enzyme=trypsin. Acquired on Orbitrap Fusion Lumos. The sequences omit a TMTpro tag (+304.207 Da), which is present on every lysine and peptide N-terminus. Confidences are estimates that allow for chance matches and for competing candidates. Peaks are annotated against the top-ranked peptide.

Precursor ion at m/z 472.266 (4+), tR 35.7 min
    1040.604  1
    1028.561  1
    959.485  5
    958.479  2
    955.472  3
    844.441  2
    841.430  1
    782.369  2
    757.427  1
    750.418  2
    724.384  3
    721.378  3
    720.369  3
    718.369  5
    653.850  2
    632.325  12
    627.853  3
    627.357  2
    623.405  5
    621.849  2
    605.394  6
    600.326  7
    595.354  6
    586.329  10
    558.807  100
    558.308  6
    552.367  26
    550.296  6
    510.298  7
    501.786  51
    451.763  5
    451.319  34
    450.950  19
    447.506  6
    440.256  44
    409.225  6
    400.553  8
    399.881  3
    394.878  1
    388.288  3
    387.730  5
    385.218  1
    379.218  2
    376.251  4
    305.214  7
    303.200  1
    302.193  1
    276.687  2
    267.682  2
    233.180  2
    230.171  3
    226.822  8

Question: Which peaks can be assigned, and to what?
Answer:
451.319 → y1 +K
552.367 → y2 +T
276.687 → y2++
623.405 → y3 +A
376.251 → b1 +A
387.730 → b4++ +NQR
501.786 → b6++ +LD
558.807 → b7++ +N
632.325 → b8++ +M[+15.9949]
718.369 → b10++ +AT
267.682 → y2-H2O++
605.394 → y3-H2O
303.200 → y3-H2O++
757.427 → b4-NH3
379.218 → b4-NH3++
550.296 → b7-NH3++
385.218 → internal RLD
305.214 → cleaved tag

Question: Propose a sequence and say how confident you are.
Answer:
#1 ANQRLDNM[+15.9949]ATK, 99%

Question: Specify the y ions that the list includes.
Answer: y1, y2 and y3.

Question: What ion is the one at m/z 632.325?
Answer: The peak at m/z 632.325 is b8++: the first 8 residues (ANQRLDNM), charge 2+.

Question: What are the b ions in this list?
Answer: b1, b4, b6, b7, b8 and b10.

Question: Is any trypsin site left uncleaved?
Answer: 1, on the C-terminal side of R4.